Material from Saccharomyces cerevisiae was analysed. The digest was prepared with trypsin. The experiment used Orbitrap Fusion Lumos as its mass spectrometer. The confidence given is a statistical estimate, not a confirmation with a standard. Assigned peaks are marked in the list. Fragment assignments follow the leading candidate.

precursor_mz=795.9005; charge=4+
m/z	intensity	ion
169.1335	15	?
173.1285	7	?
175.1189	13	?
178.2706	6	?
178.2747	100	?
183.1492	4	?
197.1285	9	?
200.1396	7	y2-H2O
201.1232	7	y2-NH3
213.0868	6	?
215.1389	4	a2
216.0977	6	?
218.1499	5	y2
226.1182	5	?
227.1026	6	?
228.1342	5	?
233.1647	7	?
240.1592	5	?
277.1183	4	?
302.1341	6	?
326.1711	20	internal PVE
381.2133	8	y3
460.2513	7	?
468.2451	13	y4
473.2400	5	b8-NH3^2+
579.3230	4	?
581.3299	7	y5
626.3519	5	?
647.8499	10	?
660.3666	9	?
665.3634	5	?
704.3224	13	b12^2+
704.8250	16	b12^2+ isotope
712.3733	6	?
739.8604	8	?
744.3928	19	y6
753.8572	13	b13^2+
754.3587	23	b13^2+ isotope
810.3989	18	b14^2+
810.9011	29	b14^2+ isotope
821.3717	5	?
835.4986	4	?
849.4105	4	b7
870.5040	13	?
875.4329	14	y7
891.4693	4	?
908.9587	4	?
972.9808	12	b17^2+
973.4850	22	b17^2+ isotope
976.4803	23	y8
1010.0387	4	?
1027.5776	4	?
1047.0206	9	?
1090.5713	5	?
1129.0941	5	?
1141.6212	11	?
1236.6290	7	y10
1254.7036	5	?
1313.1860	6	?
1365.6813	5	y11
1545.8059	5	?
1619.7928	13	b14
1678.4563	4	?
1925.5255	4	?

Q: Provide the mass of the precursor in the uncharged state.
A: 3179.573 Da, which is the difference m/z − 1.00728 multiplied by 4.

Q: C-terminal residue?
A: Lysine, symbol K.

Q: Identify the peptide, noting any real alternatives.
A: LEDKPEHISQDDVLPVEFLTMYISYAK [0.99]

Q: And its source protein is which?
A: DNA replication licensing factor MCM4 (MCM4, P30665), residues 729 to 755.

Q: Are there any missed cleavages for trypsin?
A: No, none.